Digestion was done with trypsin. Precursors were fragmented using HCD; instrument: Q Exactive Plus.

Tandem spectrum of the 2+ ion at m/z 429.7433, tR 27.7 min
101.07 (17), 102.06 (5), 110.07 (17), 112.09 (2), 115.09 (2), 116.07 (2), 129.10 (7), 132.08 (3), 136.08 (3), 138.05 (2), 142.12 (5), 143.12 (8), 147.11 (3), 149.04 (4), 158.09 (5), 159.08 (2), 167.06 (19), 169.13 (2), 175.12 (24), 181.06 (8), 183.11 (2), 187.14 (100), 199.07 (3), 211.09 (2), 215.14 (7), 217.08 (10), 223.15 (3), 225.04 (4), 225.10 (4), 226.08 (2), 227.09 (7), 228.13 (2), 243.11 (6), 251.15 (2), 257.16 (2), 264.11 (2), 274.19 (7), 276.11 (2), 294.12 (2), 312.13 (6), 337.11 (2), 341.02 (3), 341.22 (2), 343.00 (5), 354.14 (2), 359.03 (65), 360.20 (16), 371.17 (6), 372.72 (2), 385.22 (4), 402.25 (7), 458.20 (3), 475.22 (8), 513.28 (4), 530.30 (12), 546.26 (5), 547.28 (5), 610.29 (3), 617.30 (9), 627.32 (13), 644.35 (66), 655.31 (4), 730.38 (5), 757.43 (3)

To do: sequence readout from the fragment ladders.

Precursor m/z = 429.7433, charge = 2+, neutral mass = 857.472 Da.

From the C-terminus, the y series, with water plus one proton (19.018) as its origin:
y1 175.12: +156.10 = R
y2 274.19: +99.07 = V
y3 402.25: +128.06 = Q
y4 530.30: +128.05 = Q
y5 644.35: +114.05 = N
y6 757.43: +113.08 = L/I
From the last y ion to the whole peptide (MH+): 101.05 = T

Answer: the peptide is TLNQQVR, with calculated mass 857.472 Da. The ladders do not distinguish L from I.

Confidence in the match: confident, 99%
What each peak is: 187.14 [a2], 644.35 [y5], 175.12 [y1], 101.07 [Q immonium], 627.32 [y5-NH3], 530.30 [y4], 402.25 [y3], 215.14 [b2], 274.19 [y2], 243.11 [internal-NQ], 371.17 [internal-NQQ], 158.09 [y1-NH3], 513.28 [y4-NH3], 385.22 [y3-NH3], 757.43 [y6], 257.16 [y2-NH3], 228.13 [internal-LN], 112.09 [R-NH3 immonium]